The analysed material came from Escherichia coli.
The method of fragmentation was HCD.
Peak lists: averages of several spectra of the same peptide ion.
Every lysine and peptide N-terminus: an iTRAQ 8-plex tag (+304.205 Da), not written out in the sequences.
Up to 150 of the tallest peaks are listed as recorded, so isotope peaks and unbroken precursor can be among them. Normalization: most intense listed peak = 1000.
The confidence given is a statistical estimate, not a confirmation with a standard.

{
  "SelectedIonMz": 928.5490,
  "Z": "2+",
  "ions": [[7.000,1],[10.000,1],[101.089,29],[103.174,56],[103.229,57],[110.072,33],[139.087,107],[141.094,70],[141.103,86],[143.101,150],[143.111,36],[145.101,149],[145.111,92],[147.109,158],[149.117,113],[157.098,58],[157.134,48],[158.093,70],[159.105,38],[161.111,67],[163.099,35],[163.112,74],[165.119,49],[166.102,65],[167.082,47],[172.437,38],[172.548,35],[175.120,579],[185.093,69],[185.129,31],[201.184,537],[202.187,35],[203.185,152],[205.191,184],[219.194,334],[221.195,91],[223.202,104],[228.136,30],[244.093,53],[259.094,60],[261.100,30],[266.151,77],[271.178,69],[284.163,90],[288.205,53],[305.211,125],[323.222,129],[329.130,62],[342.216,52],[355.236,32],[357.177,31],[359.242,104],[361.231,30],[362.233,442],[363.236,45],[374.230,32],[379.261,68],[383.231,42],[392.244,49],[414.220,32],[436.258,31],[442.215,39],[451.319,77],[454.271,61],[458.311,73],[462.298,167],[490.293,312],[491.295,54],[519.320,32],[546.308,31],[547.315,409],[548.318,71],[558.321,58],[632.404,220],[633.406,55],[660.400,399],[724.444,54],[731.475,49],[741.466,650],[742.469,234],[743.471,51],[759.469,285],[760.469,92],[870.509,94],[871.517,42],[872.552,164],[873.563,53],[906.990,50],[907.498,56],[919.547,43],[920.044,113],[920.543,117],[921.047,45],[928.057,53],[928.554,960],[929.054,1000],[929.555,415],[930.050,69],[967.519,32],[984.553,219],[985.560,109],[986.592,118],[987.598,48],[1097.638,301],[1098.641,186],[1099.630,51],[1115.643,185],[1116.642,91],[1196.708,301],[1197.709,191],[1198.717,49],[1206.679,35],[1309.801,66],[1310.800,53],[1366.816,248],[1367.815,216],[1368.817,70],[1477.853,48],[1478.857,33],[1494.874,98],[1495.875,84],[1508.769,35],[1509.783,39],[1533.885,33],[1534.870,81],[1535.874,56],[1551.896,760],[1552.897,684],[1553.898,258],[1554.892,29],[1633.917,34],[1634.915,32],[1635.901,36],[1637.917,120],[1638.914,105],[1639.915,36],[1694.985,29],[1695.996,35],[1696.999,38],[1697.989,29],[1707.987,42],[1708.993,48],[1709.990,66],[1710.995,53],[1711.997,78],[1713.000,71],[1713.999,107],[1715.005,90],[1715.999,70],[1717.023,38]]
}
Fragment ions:
ion	m/z
y1	175.120
y2	288.205
y3	359.242
y4	458.311
y7	741.466
y8	870.509
y9	984.553
y10	1097.638
y11	1196.708
y12	1309.801
y13	1366.816
y14	1494.874
b1	362.233
b2	490.293
b3	547.315
b4	660.400
b5	759.469
b6	872.552
b7	986.592
b8	1115.643
y1-NH3	158.093
y2-NH3	271.178
y3-NH3	342.216
y7-NH3	724.444
y9-NH3	967.519
y14-NH3	1477.853
a2	462.298
a3	519.320
a4	632.404
a5	731.475
precursor-H2O^2	919.547
precursor-NH3^2	920.044
precursor^2	928.554
int(PS-CO)	157.098
int(AI-CO)	157.134
int(PS-H2O)	167.082
int(PS)	185.093
int(AI)	185.129
int(LN)	228.136
int(NE)	244.093
int(PSV-H2O)	266.151
int(PSV)	284.163
int(LNE)	357.177
int(PSVV)	383.231
int(PSVVA)	454.271
intact tag	305.211
b1 13C	363.236
b2 13C	491.295
b3 13C	548.318
a4 13C	633.406
y7 13C	742.469
y7 13C2	743.471
b5 13C	760.469
y8 13C	871.517
b6 13C	873.563
precursor-NH3^2 13C	920.543
precursor-NH3^2 13C2	921.047
precursor^2 13C	929.054
precursor^2 13C2	929.555
precursor^2 13C3	930.050
y9 13C	985.560
b7 13C	987.598
y10 13C	1098.641
y10 13C2	1099.630
b8 13C	1116.642
y11 13C	1197.709
y11 13C2	1198.717
y12 13C	1310.800
y13 13C	1367.815
y13 13C2	1368.817
y14-NH3 13C	1478.857
y14 13C	1495.875
Likeliest peptide: GQGIVLNEPSVVAIR, probability 99%
Mods: only the fixed ones | Formula: C75[13C]7H142N23[15N]O24 | Calculated monoisotopic mass: 1855.0834 Da | Explained intensity: 62% | Taxon: Escherichia coli | Order not shown by the fragments: P9-V11